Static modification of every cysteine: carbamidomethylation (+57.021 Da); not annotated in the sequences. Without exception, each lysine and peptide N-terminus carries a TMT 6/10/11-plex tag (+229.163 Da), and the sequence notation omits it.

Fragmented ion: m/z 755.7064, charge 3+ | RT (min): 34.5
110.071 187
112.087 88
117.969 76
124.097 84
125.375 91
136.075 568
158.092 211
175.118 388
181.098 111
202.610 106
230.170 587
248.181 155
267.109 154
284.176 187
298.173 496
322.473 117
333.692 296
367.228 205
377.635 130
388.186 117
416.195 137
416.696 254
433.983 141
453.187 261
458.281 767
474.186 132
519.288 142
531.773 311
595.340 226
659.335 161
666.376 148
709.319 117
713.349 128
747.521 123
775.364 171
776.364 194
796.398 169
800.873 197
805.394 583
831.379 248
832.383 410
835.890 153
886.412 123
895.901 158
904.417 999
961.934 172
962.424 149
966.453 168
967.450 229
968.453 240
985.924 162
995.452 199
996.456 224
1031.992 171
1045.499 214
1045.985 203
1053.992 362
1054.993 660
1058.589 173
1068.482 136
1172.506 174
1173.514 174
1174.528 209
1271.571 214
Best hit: LDHAFCTETRPYNQGAR, strong, 90%
PTMs: only the fixed ones
Elemental formula: C94[13C]4H150N29[15N]O30S
Calculated mass: 2264.0959 Da
Precursor mass error: +0.6 ppm
Intensity explained: 42%
Cleavages seen: 7 of 16
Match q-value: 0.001
Source protein: Methylthioribose-1-phosphate isomerase (MRI1, A0ABI8AST3)
Observed mass: 2264.097 Da
Fragment assignments: imm H (110.071) | imm R-NH3 (112.087) | imm Y (136.075) | y1-NH3 (158.092) | y1 (175.118) | intact tag (230.170) | b3 2+ (298.173) | b4 2+ (333.692) | b2 (458.281) | y9 2+ (531.773) | b3 (595.340) | b4 (666.376) | y7 (805.394) | y14 2+ (835.890) | y15-NH3 2+ (895.901) | y15 2+ (904.417) | y16 2+ (961.934)
Apparently also in the isolation window: HYEDGYPSSSDNYGSLSR, charge 3, m/z 755.01; its peaks: y5 (519.288) | b3 (659.335) | y7 (796.398) | b5 (831.379)

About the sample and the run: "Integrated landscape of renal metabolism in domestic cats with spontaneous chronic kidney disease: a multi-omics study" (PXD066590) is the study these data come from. Source species: Felis catus. Recorded for this sample: material: kidney cortex. Proteolytic enzyme: trypsin. Run on Orbitrap Fusion Lumos.